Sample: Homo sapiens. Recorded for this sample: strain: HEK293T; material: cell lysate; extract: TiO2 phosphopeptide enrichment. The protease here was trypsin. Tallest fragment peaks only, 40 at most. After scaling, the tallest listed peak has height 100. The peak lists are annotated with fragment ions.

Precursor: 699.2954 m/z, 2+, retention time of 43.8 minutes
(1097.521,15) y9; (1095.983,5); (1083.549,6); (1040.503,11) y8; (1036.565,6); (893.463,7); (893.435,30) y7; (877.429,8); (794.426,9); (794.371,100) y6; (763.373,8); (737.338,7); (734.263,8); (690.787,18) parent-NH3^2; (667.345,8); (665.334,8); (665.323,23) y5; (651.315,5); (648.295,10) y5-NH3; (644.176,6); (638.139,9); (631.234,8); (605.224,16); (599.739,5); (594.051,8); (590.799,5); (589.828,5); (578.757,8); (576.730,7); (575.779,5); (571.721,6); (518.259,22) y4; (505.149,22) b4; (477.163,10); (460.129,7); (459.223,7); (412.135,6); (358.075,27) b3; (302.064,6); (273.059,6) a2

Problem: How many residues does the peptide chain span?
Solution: The peptide has 11 residues.

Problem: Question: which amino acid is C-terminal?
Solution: R = arginine.

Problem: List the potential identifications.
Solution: {"GY(ph)GFVEFDDLR": "almost certain"}

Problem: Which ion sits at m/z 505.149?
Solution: The identity of the m/z 505.149 peak is b4: the first 4 residues (GYGF), charge 1+.